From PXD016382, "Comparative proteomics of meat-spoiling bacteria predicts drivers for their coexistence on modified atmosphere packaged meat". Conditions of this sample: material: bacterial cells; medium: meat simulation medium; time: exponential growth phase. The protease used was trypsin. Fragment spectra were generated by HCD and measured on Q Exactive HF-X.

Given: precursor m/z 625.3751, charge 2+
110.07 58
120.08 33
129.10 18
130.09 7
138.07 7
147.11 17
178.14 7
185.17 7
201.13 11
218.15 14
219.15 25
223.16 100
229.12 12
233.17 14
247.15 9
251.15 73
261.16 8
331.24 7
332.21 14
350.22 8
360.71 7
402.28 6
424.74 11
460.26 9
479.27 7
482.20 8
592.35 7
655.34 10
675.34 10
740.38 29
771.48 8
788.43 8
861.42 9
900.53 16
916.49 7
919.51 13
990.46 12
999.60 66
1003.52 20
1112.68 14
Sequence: HIVEIQQALAK (high, 99%)
Mods: none | Elemental formula: C56H96N16O16 | Calculated mass: 1248.7190 Da | Cleavages seen: 10 of 10 | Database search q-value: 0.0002 | Protein: PH domain-containing protein (RAK27_10645, A0AAW9K052) | Protein positions: 112-122 | Protein's organism: Carnobacterium maltaromaticum
Fragment assignments: 110.07 (immonium H), 129.10 (y1-H2O), 130.09 (y1-NH3), 147.11 (y1), 201.13 (y2-NH3), 218.15 (y2), 223.16 (a2), 229.12 (VE internal), 251.15 (b2), 331.24 (y3), 332.21 (b3-H2O), 350.22 (b3), 360.71 (b6²⁺), 402.28 (y4), 424.74 (b7²⁺), 460.26 (b8²⁺), 479.27 (b4), 592.35 (b5), 771.48 (y7), 900.53 (y8), 919.51 (b8), 999.60 (y9), 1112.68 (y10)